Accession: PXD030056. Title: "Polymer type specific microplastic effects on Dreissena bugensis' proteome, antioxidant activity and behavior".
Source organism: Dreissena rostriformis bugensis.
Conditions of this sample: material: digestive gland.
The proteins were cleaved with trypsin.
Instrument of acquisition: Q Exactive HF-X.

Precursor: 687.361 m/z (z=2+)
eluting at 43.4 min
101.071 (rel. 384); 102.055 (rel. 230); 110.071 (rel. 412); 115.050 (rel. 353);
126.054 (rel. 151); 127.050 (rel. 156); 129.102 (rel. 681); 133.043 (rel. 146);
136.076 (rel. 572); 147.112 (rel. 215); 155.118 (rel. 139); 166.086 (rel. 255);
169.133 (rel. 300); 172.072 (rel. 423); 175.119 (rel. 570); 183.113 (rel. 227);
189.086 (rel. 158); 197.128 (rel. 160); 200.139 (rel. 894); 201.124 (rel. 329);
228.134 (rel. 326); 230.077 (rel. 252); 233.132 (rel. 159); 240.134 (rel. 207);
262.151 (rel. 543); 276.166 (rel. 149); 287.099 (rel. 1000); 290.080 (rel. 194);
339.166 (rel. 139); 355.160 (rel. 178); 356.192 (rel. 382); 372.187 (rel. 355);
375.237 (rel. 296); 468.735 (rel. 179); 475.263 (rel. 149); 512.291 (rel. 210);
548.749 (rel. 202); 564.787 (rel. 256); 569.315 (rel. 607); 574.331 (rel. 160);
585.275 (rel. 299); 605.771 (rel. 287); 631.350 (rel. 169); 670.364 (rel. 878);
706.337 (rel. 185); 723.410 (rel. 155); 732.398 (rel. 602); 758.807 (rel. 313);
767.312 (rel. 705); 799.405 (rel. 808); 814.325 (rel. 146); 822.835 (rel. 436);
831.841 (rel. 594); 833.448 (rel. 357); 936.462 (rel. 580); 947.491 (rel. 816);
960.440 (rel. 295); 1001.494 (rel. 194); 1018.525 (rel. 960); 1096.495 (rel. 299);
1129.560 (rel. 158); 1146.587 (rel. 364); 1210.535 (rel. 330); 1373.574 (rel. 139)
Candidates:
1. NLQANTGTVQATR, probability 0.99
Modifications: none | Formula: C55H96N20O21 | Theoretical neutral mass: 1372.7059 Da | Bond coverage: 9 of 12 | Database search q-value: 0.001 | Neutral mass: 1372.707 Da | Cleavage: one end was not made by the enzyme | Residues whose order the peaks leave open: N1-L2, G7-T8, Q10-A11
Matched peaks:
m/z 101.07: immonium Q
m/z 175.12: y1
m/z 200.14: a2
m/z 228.13: b2
m/z 276.17: y2
m/z 339.17: b3-NH3
m/z 356.19: b3
m/z 475.26: y4
m/z 564.79: y11-H2O++
m/z 574.33: y5
m/z 732.40: y7
m/z 833.45: y8
m/z 947.49: y9
m/z 1001.49: y10-NH3
m/z 1018.53: y10
m/z 1129.56: y11-NH3
m/z 1146.59: y11